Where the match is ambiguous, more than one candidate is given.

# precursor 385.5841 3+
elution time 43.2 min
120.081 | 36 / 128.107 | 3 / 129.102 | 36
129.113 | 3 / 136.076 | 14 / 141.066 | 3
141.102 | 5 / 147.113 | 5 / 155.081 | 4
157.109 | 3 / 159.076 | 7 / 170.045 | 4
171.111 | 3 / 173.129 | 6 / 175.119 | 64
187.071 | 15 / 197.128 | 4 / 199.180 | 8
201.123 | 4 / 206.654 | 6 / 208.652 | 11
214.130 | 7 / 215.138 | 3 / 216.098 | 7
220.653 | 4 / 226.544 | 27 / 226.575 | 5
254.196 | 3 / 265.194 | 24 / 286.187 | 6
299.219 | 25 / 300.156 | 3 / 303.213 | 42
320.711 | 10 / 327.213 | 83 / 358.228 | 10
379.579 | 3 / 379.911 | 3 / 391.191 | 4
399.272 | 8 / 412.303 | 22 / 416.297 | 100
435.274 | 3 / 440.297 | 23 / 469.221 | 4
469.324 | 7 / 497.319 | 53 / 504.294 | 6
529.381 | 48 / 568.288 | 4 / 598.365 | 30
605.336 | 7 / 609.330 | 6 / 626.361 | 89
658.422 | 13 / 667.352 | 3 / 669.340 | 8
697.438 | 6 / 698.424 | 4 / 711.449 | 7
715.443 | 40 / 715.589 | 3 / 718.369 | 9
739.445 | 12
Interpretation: RGLIGEILKR 99%
Calculated mass: 1153.7295 Da
Explained intensity: 77%
Cleavages seen: 8 of 9
Protein's organism: Fervidobacterium pennivorans
Measured neutral mass: 1153.730 Da
Marked peaks:
120.081 | 36 = ? / 128.107 | 3 = ? / 129.102 | 36 = ?
129.113 | 3 = a1 / 136.076 | 14 = ? / 141.066 | 3 = ?
141.102 | 5 = ? / 147.113 | 5 = ? / 155.081 | 4 = ?
157.109 | 3 = y1-H2O / 159.076 | 7 = internal-GE-CO / 170.045 | 4 = ?
171.111 | 3 = internal-GL / 173.129 | 6 = ? / 175.119 | 64 = y1
187.071 | 15 = internal-GE / 197.128 | 4 = ? / 199.180 | 8 = ?
201.123 | 4 = ? / 206.654 | 6 = ? / 208.652 | 11 = y3²⁺
214.130 | 7 = b2 / 215.138 | 3 = ? / 216.098 | 7 = ?
220.653 | 4 = b4²⁺ / 226.544 | 27 = ? / 226.575 | 5 = ?
254.196 | 3 = ? / 265.194 | 24 = y4²⁺ / 286.187 | 6 = y2-NH3
299.219 | 25 = a3 / 300.156 | 3 = internal-IGE / 303.213 | 42 = y2
320.711 | 10 = y5-H2O²⁺ / 327.213 | 83 = b3 / 358.228 | 10 = y6²⁺
379.579 | 3 = parent-H2O³⁺ / 379.911 | 3 = parent-NH3³⁺ / 391.191 | 4 = ?
399.272 | 8 = y3-NH3 / 412.303 | 22 = a4 / 416.297 | 100 = y3
435.274 | 3 = ? / 440.297 | 23 = b4 / 469.221 | 4 = ?
469.324 | 7 = a5 / 497.319 | 53 = b5 / 504.294 | 6 = ?
529.381 | 48 = y4 / 568.288 | 4 = ? / 598.365 | 30 = a6
605.336 | 7 = ? / 609.330 | 6 = b6-NH3 / 626.361 | 89 = b6
658.422 | 13 = y5 / 667.352 | 3 = ? / 669.340 | 8 = ?
697.438 | 6 = y6-H2O / 698.424 | 4 = y6-NH3 / 711.449 | 7 = a7
715.443 | 40 = y6 / 715.589 | 3 = ? / 718.369 | 9 = ?
739.445 | 12 = b7

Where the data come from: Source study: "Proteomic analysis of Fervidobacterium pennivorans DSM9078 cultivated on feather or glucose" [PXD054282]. The sample was sourced from Fervidobacterium pennivorans DSM 9078. Recorded for this sample: strain: DSM 9078; genome: CP003260. Digestion of the proteins employed trypsin. Spectrometer: Orbitrap Exploris 480.